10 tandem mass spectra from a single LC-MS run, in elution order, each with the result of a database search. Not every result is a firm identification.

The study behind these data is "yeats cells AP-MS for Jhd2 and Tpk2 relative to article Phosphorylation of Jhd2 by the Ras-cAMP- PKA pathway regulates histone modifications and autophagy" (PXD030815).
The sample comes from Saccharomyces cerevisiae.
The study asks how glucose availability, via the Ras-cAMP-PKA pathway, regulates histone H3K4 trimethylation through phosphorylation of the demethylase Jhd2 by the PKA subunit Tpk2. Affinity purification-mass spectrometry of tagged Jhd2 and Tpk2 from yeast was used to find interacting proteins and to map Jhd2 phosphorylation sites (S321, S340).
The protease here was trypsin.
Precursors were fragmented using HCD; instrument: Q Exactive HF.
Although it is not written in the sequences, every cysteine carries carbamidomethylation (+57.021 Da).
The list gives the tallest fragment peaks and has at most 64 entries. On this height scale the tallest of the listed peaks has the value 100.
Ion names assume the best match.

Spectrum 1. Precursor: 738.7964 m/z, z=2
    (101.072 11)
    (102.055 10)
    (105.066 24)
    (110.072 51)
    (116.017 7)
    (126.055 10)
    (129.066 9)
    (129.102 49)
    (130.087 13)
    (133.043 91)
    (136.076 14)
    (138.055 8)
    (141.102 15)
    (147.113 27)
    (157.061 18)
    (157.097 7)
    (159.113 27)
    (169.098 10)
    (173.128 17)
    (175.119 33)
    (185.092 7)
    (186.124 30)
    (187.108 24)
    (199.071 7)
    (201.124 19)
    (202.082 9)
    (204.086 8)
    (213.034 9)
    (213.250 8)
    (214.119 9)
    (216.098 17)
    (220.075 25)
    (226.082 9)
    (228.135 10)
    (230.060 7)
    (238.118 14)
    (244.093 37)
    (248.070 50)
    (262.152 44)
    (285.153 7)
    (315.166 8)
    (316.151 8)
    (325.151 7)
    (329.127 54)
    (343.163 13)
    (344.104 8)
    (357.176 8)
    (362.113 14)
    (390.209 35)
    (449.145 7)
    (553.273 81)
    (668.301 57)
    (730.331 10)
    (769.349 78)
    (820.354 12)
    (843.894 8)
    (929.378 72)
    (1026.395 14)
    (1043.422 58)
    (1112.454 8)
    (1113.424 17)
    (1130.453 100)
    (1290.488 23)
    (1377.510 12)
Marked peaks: 101.072: Q immonium | 133.043: C(cam) immonium | 136.076: Y immonium | 159.113: a(2)+ | 169.098: b(2)-H2O+ | 175.119: y(1)+ | 187.108: b(2)+ | 202.082: int. SN | 216.098: int. QS | 220.075: int. SC-CO | 230.060: int. SC-H2O | 248.070: int. SC | 262.152: y(2)+ | 329.127: b(3)-H2O+ | 344.104: int. CSN-H2O | 362.113: int. CSN | 390.209: y(3)+ | 449.145: int. SCSN | 553.273: y(4)+ | 668.301: y(5)+ | 769.349: y(6)+ | 929.378: y(7)+ | 1026.395: y(8)-NH3+ | 1043.422: y(8)+ | 1112.454: y(9)-H2O+ | 1113.424: y(9)-NH3+ | 1130.453: y(9)+ | 1290.488: y(10)+ | 1377.510: y(11)+
Peptide call: VSCSNCTDYQSR - almost certain, 99%
Precursor mass error: +0.9 ppm
Specificity: one end was not made by the enzyme
Stretches of unproven order: none

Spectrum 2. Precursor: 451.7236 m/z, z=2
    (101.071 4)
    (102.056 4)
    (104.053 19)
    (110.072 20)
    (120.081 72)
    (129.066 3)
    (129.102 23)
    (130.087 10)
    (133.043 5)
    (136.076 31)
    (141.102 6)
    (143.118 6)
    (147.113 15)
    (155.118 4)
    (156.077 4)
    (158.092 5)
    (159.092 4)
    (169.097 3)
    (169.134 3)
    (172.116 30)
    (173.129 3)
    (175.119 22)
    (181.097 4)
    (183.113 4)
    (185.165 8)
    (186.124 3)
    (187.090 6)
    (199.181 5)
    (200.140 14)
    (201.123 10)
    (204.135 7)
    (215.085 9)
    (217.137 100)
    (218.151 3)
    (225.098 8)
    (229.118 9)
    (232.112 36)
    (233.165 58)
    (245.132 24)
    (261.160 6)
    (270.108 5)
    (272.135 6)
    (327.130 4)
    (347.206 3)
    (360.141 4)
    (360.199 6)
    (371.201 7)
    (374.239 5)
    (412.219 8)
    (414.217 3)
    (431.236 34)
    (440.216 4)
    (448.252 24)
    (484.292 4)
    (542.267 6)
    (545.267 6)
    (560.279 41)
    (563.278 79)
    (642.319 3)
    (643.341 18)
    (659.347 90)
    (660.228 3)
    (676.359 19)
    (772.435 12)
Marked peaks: 129.102: y(1)-H2O+ | 130.087: y(1)-NH3+ | 133.043: a(1)+ | 147.113: y(1)+ | 186.124: y(2)-H2O+ | 204.135: y(2)+ | 232.112: a(2)+ | 374.239: y(4)+ | 643.341: y(7)+
Peptide call: CVGPDGIGK - more likely than not, 70% or something unlisted - less likely, 30%

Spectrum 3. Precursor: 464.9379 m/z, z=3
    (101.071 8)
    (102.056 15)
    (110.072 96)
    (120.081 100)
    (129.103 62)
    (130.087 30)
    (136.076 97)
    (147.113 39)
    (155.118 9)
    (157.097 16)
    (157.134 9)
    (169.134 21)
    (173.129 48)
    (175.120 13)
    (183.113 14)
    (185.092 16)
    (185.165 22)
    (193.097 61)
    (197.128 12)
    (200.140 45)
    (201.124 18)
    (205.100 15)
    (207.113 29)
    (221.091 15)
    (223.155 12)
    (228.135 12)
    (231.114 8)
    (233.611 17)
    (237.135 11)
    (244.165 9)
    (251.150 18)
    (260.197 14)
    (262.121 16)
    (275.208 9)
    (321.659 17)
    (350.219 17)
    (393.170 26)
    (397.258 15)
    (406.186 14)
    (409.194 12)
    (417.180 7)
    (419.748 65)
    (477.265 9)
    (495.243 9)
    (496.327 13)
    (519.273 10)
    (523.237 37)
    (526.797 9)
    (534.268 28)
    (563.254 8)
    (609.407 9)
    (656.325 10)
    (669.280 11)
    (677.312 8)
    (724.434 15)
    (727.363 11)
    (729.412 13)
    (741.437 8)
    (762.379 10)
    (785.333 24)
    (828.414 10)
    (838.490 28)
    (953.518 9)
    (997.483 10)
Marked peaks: 101.071: Q immonium | 129.103: y(1)-H2O+ | 130.087: y(1)-NH3+ | 147.113: y(1)+ | 200.140: a(2)+ | 228.135: b(2)+ | 419.748: y(7)++ | 477.265: y(8)++ | 526.797: y(9)++ | 741.437: y(6)+ | 838.490: y(7)+ | 953.518: y(8)+
Peptide call: NLIVDPNQRPVK - almost certain, 99%
Precursor mass error: +2.4 ppm
Specificity: one end was not made by the enzyme
Stretches of unproven order: N1-L2, N7-V11

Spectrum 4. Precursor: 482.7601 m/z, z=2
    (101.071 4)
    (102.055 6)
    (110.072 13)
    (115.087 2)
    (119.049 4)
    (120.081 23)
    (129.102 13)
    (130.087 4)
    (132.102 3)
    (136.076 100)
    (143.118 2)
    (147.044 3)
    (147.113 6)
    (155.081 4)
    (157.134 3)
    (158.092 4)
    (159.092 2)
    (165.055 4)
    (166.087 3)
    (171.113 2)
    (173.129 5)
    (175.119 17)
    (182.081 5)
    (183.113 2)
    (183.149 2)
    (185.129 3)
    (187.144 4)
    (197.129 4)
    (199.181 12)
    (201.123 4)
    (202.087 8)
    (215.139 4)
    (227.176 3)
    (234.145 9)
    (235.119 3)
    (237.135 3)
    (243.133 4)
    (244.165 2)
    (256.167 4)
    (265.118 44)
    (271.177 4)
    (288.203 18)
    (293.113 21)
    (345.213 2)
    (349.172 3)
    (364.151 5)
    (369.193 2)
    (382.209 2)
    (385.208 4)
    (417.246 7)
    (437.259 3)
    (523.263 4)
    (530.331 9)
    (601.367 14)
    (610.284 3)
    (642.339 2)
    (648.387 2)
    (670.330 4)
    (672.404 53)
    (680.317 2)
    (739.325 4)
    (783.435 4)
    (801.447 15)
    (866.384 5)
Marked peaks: 102.055: E immonium | 136.076: Y immonium | 157.134: int. AI-CO | 158.092: y(1)-NH3+ | 175.119: y(1)+ | 185.129: int. AI | 215.139: int. IE-CO | 243.133: int. IE | 256.167: int. AAI | 265.118: a(2)+ | 271.177: y(2)-NH3+ | 288.203: y(2)+ | 293.113: b(2)+ | 364.151: b(3)+ | 385.208: int. EAAI | 417.246: y(3)+ | 530.331: y(4)+ | 601.367: y(5)+ | 672.404: y(6)+ | 783.435: y(7)-H2O+ | 801.447: y(7)+
Peptide call: YEAAIELR - almost certain, 99%
Precursor mass error: +3.2 ppm
Specificity: one end was not made by the enzyme
Stretches of unproven order: none

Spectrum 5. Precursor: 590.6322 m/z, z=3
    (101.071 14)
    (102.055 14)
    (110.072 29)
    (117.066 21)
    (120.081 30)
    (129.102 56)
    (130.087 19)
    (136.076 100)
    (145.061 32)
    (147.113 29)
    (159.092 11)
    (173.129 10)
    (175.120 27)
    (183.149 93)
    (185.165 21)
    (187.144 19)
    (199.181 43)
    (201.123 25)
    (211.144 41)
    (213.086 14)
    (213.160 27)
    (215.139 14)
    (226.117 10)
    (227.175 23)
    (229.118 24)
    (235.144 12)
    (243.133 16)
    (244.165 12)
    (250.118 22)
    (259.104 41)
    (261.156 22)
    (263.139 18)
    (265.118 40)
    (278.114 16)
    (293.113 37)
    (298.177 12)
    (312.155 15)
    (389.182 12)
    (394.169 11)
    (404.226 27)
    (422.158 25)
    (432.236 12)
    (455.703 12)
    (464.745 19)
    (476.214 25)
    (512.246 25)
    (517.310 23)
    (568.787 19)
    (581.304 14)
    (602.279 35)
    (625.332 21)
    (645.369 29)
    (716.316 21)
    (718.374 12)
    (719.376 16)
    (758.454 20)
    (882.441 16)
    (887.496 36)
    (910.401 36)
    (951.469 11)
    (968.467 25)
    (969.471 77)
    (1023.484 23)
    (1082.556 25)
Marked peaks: 102.055: E immonium | 110.072: H immonium | 117.066: a(2)+ | 129.102: y(1)-H2O+ | 130.087: y(1)-NH3+ | 136.076: Y immonium | 145.061: b(2)+ | 147.113: y(1)+ | 259.104: b(3)+ | 261.156: y(2)+ | 455.703: y(8)++ | 512.246: y(9)++ | 568.787: y(10)++ | 602.279: y(5)+ | 625.332: y(11)++ | 716.316: y(6)+ | 910.401: y(8)+ | 1023.484: y(9)+
Peptide call: SGNYVIIIGHNPDENK - almost certain, 99%
Precursor mass error: +0.2 ppm
Specificity: one end was not made by the enzyme
Stretches of unproven order: S1-G2, Y4-V5, G9-H10, P12-E14

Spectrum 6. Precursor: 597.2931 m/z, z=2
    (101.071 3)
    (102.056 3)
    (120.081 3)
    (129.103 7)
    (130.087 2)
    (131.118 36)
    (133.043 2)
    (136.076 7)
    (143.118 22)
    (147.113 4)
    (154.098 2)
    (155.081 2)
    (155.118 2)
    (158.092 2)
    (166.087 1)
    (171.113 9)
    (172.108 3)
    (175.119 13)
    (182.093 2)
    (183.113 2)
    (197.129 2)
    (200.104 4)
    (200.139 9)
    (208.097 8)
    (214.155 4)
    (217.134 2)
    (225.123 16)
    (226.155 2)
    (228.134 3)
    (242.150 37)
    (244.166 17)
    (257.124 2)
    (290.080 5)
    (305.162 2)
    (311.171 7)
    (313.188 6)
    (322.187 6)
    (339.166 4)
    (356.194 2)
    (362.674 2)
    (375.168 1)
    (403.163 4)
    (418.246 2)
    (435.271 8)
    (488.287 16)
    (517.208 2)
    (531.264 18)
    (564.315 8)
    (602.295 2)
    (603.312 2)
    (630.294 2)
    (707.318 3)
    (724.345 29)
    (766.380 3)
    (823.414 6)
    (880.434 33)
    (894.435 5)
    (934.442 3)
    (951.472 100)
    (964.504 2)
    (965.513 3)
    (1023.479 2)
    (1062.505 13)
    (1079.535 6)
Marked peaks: 102.056: E immonium | 120.081: F immonium | 129.103: y(1)-H2O+ | 130.087: y(1)-NH3+ | 136.076: Y immonium | 143.118: a(2)+ | 147.113: y(1)+ | 171.113: b(2)+ | 226.155: y(2)-H2O+ | 244.166: y(2)+ | 339.166: b(4)-H2O+ | 488.287: y(4)+ | 603.312: y(5)+ | 766.380: y(6)+ | 894.435: y(8)+ | 1023.479: y(9)+
Peptide call: GLEGAYDPFPK - highly likely, 95%
Precursor mass error: -4.0 ppm
Specificity: one end was not made by the enzyme
Stretches of unproven order: G1-L2, G4-A5, P8-F9

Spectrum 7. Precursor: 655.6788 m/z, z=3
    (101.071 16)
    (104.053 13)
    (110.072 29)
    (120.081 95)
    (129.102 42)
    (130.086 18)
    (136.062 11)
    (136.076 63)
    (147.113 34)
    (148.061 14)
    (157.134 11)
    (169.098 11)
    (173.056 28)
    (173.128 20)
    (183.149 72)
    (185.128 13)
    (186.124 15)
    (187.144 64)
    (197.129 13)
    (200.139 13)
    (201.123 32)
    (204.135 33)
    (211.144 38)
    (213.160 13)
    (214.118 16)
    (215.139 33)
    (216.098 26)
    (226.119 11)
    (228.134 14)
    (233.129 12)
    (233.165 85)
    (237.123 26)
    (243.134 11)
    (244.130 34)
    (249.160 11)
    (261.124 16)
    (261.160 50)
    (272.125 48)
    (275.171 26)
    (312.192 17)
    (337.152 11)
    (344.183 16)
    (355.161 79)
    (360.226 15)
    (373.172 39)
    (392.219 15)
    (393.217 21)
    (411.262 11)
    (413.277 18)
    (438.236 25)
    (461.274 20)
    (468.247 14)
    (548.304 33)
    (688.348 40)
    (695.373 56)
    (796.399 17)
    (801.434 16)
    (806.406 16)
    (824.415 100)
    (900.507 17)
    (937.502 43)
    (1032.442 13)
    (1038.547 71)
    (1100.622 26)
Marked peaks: 101.071: Q immonium | 110.072: H immonium | 120.081: F immonium | 129.102: y(1)-H2O+ | 130.086: y(1)-NH3+ | 136.076: Y immonium | 147.113: y(1)+ | 186.124: y(2)-H2O+ | 204.135: y(2)+ | 233.165: a(2)+ | 261.160: b(2)+ | 275.171: y(3)+ | 438.236: y(4)+ | 796.399: y(15)++
Peptide call: IFIANEGVHTGQFIYAGK - highly likely, 90%
Precursor mass error: -0.5 ppm
Specificity: one end was not made by the enzyme
Stretches of unproven order: I1-F2, A4-I14

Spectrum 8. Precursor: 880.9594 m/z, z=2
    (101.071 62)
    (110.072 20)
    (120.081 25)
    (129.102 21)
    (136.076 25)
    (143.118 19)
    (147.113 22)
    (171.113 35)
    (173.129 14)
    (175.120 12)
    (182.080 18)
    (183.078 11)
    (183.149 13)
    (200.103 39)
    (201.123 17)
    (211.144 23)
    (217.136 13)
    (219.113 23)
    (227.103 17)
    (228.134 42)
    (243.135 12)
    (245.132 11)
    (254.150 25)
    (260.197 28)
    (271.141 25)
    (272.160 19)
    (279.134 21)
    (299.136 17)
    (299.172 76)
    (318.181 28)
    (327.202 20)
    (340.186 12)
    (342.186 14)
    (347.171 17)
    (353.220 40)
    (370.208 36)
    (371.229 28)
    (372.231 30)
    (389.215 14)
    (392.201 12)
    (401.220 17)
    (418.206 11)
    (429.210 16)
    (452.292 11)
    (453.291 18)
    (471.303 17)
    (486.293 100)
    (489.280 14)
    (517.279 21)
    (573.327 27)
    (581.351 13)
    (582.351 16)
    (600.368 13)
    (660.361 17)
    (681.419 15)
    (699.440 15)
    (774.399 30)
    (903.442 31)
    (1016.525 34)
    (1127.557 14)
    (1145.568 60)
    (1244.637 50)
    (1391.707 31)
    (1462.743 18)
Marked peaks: 101.071: Q immonium | 120.081: F immonium | 129.102: y(1)-H2O+ | 143.118: a(2)+ | 147.113: y(1)+ | 171.113: b(2)+ | 200.103: int. AQ | 219.113: int. AF | 227.103: int. PE | 243.135: int. EL | 260.197: y(2)+ | 271.141: int. AQA | 299.172: b(3)+ | 318.181: int. AFV | 340.186: int. PEL | 347.171: int. QAF | 370.208: b(4)+ | 371.229: y(3)-H2O+ | 418.206: int. AQAF | 486.293: y(4)+ | 489.280: a(5)+ | 517.279: b(5)+ | 573.327: y(5)+ | 660.361: y(6)+ | 774.399: y(7)+ | 903.442: y(8)+ | 1016.525: y(9)+ | 1127.557: y(10)-H2O+ | 1145.568: y(10)+ | 1244.637: y(11)+ | 1391.707: y(12)+ | 1462.743: y(13)+
Peptide call: VAQAFVELENSSPELK - almost certain, 99%
Precursor mass error: +2.8 ppm
Specificity: one end was not made by the enzyme
Stretches of unproven order: V1-A2, P13-E14

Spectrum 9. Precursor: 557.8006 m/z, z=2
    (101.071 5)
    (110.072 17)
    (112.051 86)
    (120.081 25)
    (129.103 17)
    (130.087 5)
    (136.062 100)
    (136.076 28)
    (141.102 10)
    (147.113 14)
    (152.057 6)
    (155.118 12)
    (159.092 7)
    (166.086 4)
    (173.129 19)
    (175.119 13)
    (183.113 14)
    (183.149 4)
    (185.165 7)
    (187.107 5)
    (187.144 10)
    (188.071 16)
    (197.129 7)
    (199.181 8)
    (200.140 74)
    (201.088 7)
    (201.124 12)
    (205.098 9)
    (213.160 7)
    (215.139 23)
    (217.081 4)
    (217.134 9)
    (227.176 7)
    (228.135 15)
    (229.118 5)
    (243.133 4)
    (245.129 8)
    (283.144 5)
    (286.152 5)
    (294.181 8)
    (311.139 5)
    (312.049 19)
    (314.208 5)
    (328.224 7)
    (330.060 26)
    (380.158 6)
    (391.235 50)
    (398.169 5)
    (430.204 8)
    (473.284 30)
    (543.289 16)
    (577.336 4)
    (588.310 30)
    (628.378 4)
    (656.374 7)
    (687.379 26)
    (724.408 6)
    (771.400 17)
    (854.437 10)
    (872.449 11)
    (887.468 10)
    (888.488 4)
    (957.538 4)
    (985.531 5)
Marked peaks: 120.081: F immonium | 129.103: y(1)-H2O+ | 130.087: y(1)-NH3+ | 136.076: Y immonium | 147.113: y(1)+ | 200.140: a(2)+ | 228.135: b(2)+ | 294.181: y(2)+ | 380.158: int. YFS-H2O | 391.235: y(3)+ | 398.169: int. YFS | 577.336: y(5)+ | 724.408: y(6)+ | 887.468: y(7)+
Peptide call: NIYFSVPFK - highly likely, 90%
Precursor mass error: +0.7 ppm
Specificity: one end was not made by the enzyme
Stretches of unproven order: N1-I2, S5-V6

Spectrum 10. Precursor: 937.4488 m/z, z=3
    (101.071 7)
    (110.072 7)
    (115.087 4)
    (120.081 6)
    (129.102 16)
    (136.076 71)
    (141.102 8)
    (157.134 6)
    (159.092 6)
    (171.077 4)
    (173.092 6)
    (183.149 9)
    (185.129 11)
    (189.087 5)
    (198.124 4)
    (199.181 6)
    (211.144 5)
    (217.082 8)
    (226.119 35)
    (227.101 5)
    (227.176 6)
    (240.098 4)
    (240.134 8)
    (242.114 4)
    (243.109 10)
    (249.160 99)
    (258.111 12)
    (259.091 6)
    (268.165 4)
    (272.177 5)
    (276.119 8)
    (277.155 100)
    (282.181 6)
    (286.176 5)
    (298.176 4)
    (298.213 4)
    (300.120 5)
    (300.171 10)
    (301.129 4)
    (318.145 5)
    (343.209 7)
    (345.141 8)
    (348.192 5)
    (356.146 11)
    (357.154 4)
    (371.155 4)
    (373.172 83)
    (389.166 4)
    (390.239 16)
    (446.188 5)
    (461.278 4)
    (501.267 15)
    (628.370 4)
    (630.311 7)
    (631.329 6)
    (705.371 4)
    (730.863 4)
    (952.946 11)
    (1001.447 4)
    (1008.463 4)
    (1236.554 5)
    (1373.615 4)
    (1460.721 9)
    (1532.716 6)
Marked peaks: 101.071: Q immonium | 110.072: H immonium | 120.081: F immonium | 136.076: Y immonium | 157.134: int. IA-CO | 159.092: W immonium | 171.077: int. TS-H2O | 173.092: int. AT | 183.149: int. PI-CO | 185.129: int. IA | 189.087: int. TS | 198.124: int. QP-CO | 199.181: int. LI-CO | 211.144: int. PI | 217.082: int. SE | 226.119: int. QP | 227.176: int. LI | 249.160: a(2)+ | 258.111: y(2)-H2O+ | 259.091: y(2)-NH3+ | 268.165: int. IAT-H2O | 276.119: y(2)+ | 277.155: b(2)+ | 286.176: int. IAT | 298.176: int. PIS | 298.213: int. LIA | 301.129: int. YH | 345.141: int. SEQ | 356.146: y(3)-NH3+ | 373.172: y(3)+ | 389.166: int. ATSE | 390.239: b(3)+ | 446.188: int. TSEQ | 461.278: b(4)+ | 501.267: y(4)+ | 630.311: y(5)+ | 952.946: y(16)++ | 1236.554: y(10)+ | 1373.615: y(11)+
Peptide call: YLIATSEQPISAYHSGEWFEKPQE - highly likely, 90%
Precursor mass error: +0.4 ppm
Specificity: one end was not made by the enzyme
Stretches of unproven order: Y1-L2, T5-Q8, P9-Y13, S15-F19, Q23-E24